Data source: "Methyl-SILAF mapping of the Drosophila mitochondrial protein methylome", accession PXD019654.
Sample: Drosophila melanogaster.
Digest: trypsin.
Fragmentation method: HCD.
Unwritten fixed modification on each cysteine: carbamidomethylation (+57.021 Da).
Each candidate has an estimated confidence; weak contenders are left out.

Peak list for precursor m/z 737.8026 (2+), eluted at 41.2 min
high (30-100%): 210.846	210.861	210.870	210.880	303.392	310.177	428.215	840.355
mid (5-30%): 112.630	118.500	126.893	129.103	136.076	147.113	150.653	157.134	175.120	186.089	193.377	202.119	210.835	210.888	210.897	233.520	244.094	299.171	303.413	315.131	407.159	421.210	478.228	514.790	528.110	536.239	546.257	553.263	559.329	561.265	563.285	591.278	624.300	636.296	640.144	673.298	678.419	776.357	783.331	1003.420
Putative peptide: ENNNYGM[Oxidation]GTSSER (99%)
PTMs: oxidation on M7; Chemical formula: C56H87N19O26S; Calculated mass: 1473.5790 Da; Mass error: +7.9 ppm; Matched intensity: 20%; Precursor neutral mass: 1473.591 Da
Annotated peaks: y1 at 175.120, y4 at 478.228, y6 at 636.296, y7 at 783.331, y8 at 840.355, y9 at 1003.420, b2 at 244.094, y5-H2O at 561.265, y8-CH4SO at 776.357, Imm-Y at 136.076